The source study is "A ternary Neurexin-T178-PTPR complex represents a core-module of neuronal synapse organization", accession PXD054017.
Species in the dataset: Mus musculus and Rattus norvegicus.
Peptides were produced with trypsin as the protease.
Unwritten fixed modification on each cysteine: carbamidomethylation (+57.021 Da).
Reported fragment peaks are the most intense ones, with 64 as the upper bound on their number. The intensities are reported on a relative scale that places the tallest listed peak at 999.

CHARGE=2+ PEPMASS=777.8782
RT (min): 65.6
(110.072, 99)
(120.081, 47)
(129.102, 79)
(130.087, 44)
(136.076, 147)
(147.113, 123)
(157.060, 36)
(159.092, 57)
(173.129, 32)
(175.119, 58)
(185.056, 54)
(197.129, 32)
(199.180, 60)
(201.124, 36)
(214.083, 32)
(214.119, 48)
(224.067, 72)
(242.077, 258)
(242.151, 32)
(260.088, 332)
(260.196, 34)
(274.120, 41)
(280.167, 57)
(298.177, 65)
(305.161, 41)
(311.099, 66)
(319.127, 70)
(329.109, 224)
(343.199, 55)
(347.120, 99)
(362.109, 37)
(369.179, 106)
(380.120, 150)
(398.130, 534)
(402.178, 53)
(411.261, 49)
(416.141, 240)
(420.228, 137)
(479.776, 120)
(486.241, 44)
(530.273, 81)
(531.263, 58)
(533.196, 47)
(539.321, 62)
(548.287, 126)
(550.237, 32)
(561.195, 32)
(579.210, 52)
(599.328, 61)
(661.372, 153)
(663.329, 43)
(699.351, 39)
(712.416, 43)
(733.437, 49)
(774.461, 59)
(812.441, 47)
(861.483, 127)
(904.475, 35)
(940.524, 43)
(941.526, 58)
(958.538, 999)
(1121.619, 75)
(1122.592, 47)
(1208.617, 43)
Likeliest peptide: [Formyl]-SSGSSYPSLLQCLK
Match confidence: good
Other possibilities: none
Modifications: formylation on the N-terminus; Monoisotopic mass: 1553.7396 Da; Bond coverage: 11 of 13; Protein match: Trypsin (P00761); Neutral mass: 1553.742 Da
Ions assigned: 129.102 = y1-18 | 130.087 = y1-17 | 136.076 = imm. Y | 147.113 = y1 | 173.129 = int SL-28 | 185.056 = b2-18 | 201.124 = int SL | 242.077 = b3-18 | 242.151 = int LQ | 260.088 = b3 | 260.196 = y2 | 274.120 = int CL | 280.167 = int PSL-18 | 298.177 = int PSL | 319.127 = a4 | 329.109 = b4-18 | 347.120 = b4 | 402.178 = int LQC | 411.261 = int PSLL | 416.141 = b5-18 | 420.228 = y3 | 479.776 = y8^2 | 530.273 = y4-18 | 531.263 = y4-17 | 539.321 = int PSLLQ | 548.287 = y4 | 579.210 = b6-18 | 661.372 = y5 | 699.351 = int PSLLQC | 774.461 = y6 | 861.483 = y7 | 940.524 = y8-18 | 941.526 = y8-17 | 958.538 = y8 | 1121.619 = y9 | 1208.617 = y10